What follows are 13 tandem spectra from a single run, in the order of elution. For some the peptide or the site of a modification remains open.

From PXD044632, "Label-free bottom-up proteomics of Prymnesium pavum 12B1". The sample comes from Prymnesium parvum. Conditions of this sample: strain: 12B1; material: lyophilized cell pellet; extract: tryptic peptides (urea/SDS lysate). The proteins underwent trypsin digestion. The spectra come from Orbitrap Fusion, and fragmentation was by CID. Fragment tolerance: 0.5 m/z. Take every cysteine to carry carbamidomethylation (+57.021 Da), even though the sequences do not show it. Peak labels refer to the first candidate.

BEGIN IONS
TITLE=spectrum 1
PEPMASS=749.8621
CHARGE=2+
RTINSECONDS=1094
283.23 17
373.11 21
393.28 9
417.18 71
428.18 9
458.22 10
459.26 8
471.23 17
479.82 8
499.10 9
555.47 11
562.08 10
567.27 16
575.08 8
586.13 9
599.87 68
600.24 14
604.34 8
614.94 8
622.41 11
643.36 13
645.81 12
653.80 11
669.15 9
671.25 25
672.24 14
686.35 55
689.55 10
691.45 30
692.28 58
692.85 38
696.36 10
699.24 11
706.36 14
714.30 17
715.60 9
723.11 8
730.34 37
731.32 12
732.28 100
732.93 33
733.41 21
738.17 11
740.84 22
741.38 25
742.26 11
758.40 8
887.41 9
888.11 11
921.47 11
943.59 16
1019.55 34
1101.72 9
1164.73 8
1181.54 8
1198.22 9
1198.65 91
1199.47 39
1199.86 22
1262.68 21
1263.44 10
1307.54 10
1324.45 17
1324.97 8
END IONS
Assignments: 671.25 -> y6, 758.40 -> y7 +S, 943.59 -> y9 +GQ, 1101.72 -> y11 +GT, 1198.65 -> y12 +P, 599.87 -> y12^2, 692.28 -> y14^2 +GK, 1324.45 -> b14, 428.18 -> y4-18, 283.23 -> b3-18, 1307.54 -> b14-17, 740.84 -> precursor-18^2, 672.24 -> y6 isotope, 1199.47 -> y12 isotope
Best hit: DGKPGTGQSPQVGDR
Reliability: almost certain, 98%

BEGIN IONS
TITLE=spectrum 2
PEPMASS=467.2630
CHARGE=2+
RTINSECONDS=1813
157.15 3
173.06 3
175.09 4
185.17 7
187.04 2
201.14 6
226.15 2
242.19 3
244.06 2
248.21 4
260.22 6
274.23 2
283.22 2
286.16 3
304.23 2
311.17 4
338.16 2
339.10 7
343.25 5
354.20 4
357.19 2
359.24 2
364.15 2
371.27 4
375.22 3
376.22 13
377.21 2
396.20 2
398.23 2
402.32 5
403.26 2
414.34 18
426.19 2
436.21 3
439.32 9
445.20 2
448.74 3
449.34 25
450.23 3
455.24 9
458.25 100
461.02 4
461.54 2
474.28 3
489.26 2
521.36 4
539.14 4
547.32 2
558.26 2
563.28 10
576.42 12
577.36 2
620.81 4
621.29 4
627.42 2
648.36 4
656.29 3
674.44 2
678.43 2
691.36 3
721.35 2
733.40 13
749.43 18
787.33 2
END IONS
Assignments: 260.22 -> y2 +LK, 375.22 -> y3 +D, 648.36 -> y6 +TTA, 749.43 -> y7 +T, 185.17 -> b2 +IA, 286.16 -> b3 +T, 242.19 -> y2-18, 357.19 -> y3-18, 656.29 -> b7-18, 157.15 -> a2, 458.25 -> precursor-18^2
Best hit: IATTTADLK
Reliability: more likely than not, 80%

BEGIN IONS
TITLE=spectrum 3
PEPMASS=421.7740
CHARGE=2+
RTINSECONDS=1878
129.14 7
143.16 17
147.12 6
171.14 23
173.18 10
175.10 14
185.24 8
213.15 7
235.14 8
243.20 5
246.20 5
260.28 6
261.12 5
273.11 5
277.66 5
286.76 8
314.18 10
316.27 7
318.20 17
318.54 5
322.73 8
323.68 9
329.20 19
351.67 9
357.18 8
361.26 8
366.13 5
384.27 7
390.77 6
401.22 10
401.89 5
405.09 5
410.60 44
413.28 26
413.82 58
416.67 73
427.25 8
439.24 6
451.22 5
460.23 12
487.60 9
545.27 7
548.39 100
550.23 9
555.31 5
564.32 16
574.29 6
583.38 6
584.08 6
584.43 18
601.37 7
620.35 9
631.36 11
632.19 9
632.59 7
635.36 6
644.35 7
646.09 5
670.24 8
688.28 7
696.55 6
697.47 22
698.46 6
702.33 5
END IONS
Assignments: 147.12 -> y1 +K, 260.28 -> y2 +I, 357.18 -> y6^2, 427.25 -> b4, 129.14 -> y1-18
Best hit: ELLARIK
Reliability: less likely, 35%
Not ruled out: ELLRALK - less likely, 35%

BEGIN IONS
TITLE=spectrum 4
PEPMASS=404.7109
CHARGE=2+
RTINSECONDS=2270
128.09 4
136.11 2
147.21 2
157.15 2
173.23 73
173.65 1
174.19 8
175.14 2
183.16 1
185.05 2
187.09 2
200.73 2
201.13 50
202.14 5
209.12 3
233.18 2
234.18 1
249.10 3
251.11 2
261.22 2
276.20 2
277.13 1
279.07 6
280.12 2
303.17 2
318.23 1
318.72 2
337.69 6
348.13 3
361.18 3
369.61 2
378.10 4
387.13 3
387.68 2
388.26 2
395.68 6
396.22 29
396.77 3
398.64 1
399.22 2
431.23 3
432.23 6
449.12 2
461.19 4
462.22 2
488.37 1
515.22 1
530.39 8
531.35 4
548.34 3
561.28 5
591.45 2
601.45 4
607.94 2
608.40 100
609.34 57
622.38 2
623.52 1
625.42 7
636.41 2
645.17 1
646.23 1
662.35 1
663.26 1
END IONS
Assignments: 461.19 -> y4, 608.40 -> y5 +F, 201.13 -> b2 +SI, 348.13 -> b3 +F, 173.23 -> a2
Best hit: SIFNAEK
Reliability: highly likely, 85%

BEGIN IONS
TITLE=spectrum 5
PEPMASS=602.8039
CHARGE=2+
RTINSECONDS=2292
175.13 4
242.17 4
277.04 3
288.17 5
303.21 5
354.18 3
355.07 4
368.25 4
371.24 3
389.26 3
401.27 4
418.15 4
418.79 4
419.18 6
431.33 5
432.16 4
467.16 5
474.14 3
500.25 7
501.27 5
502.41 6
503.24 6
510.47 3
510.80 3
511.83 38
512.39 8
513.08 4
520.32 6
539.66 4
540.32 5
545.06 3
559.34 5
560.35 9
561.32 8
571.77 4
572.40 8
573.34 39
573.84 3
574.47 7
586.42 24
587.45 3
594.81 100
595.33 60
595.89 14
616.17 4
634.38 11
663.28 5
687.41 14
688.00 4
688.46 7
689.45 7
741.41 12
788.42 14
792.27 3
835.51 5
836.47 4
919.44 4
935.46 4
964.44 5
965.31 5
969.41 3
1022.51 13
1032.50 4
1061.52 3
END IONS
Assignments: -
Best hit: not identified

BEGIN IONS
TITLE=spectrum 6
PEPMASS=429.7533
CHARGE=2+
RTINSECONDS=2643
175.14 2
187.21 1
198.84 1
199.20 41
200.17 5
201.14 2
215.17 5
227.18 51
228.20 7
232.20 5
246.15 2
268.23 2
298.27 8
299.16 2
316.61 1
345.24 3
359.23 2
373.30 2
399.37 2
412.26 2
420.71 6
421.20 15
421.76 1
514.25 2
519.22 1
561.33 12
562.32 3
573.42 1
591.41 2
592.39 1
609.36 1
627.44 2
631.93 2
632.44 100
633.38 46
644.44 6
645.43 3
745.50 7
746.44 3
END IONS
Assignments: 175.14 -> y1 +R, 232.20 -> y2 +G, 345.24 -> y3 +I, 561.33 -> y5 +ES, 632.44 -> y6 +A, 745.50 -> y7 +L, 227.18 -> b2 +IL, 298.27 -> b3 +A, 514.25 -> b5 +ES, 627.44 -> b6 +I, 215.17 -> y2-17, 199.20 -> a2, 399.37 -> a4, 420.71 -> precursor-18^2, 562.32 -> y5 isotope, 633.38 -> y6 isotope, 746.44 -> y7 isotope
Best hit: ILAESIGR
Reliability: highly likely, 85%

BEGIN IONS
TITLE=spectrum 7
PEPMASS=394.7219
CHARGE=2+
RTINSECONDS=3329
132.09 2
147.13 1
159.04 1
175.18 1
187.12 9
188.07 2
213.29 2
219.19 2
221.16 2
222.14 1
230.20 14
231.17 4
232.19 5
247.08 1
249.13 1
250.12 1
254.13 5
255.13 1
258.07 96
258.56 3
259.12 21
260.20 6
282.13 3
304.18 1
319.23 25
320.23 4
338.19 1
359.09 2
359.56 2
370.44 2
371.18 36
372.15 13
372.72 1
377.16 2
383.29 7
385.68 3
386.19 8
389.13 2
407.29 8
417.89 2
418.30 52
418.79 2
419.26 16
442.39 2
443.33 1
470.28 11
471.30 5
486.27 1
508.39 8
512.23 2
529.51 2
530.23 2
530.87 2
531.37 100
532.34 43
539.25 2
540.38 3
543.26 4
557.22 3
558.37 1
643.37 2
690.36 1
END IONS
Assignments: 232.19 -> y2 +GR, 319.23 -> y3 +S, 418.30 -> y4 +V, 531.37 -> y5 +L, 258.07 -> b2 +AW, 371.18 -> b3 +L, 470.28 -> b4 +V, 557.22 -> b5 +S, 230.20 -> a2, 372.15 -> b3 isotope, 471.30 -> b4 isotope, 532.34 -> y5 isotope, 558.37 -> b5 isotope
Best hit: AWLVSGR
Reliability: highly likely, 95%

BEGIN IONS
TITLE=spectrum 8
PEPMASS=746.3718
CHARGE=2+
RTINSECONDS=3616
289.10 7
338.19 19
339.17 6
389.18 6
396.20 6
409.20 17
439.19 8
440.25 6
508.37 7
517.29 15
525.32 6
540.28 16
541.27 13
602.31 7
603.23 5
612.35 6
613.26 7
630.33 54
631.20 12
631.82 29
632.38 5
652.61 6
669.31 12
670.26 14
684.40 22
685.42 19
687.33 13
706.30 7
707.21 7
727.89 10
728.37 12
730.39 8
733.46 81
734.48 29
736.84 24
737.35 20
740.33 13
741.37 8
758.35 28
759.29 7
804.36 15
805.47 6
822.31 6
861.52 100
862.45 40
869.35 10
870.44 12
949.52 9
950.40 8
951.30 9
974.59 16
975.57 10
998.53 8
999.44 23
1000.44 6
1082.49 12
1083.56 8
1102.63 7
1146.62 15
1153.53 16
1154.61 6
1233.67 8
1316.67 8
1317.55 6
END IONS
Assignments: -
Best hit: unidentified

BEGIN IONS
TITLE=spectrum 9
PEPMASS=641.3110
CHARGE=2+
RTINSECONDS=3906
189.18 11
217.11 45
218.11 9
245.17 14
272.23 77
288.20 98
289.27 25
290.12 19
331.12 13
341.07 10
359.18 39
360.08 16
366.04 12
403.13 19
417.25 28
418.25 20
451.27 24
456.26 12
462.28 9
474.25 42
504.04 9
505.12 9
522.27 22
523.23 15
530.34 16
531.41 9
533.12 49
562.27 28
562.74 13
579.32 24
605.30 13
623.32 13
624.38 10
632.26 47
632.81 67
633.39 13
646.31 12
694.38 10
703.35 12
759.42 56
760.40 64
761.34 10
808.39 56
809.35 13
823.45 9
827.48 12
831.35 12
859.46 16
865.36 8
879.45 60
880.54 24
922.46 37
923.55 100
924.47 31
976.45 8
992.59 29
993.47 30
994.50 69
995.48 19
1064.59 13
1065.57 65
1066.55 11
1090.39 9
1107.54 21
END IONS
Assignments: 288.20 -> y2 +LR, 451.27 -> y3 +Y, 579.32 -> y4 +Q, 694.38 -> y5 +D, 808.39 -> y6 +N, 879.45 -> y7 +A, 992.59 -> y8 +L, 290.12 -> b3 +SAM, 403.13 -> b4 +L, 474.25 -> b5 +A, 703.35 -> b7 +ND, 831.35 -> b8 +Q, 994.50 -> b9 +Y, 1107.54 -> b10 +L, 456.26 -> b5-18, 976.45 -> b9-18, 562.27 -> y4-17 or y9^2, 632.26 -> precursor-18^2, 809.35 -> y6 isotope, 880.54 -> y7 isotope, 995.48 -> b9 isotope
Best hit: SAMLANDQYLR
Reliability: almost certain, 99%

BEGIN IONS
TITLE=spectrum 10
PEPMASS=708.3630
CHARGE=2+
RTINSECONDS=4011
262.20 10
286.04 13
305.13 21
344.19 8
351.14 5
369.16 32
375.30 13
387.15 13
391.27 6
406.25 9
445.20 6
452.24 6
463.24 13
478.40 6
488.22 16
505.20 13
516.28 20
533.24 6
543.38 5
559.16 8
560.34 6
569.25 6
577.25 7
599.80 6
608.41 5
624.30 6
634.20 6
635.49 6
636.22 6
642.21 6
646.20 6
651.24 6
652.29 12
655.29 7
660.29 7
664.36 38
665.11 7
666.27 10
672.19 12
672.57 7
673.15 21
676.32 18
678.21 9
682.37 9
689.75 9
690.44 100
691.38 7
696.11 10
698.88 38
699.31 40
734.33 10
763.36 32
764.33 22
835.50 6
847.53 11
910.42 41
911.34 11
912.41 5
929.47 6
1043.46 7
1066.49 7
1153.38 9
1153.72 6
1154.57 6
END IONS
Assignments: -
Best hit: no reliable match

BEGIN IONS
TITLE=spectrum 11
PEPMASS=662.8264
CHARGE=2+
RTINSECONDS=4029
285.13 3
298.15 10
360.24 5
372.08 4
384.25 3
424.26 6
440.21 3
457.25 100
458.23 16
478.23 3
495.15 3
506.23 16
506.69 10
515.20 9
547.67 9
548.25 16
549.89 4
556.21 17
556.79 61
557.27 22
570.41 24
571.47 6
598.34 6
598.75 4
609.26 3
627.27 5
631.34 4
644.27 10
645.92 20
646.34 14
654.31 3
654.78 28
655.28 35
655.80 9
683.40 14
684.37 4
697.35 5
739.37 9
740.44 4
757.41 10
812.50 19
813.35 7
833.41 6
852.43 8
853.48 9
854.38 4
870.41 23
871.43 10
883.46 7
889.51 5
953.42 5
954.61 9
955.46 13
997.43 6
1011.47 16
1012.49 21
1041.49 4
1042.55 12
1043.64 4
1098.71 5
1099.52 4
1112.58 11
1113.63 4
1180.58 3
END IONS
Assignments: -
Best hit: not identified

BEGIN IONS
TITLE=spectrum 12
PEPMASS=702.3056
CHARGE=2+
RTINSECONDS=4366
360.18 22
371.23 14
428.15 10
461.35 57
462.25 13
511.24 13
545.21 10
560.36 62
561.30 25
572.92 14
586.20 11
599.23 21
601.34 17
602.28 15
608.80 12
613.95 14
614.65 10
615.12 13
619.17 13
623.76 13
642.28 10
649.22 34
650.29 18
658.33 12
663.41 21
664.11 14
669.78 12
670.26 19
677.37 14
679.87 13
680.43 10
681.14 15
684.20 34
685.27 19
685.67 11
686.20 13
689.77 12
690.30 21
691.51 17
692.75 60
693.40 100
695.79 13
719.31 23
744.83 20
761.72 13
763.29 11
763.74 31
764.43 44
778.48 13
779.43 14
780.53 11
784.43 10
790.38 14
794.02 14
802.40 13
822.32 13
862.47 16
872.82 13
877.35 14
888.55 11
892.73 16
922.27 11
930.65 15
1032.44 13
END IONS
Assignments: -
Best hit: none found

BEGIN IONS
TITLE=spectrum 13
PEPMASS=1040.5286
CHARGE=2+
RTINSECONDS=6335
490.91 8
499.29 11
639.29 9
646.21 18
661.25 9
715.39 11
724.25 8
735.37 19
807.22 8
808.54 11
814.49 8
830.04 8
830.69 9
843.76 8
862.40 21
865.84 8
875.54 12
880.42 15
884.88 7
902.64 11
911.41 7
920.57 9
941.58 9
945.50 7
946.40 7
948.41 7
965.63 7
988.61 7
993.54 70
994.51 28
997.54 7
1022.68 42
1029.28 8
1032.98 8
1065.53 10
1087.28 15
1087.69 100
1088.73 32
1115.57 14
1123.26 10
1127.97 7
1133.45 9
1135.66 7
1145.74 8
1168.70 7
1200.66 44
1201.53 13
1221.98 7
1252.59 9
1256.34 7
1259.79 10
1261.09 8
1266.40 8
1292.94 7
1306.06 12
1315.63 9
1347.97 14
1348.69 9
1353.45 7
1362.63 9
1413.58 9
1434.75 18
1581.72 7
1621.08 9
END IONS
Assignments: -
Best hit: no confident match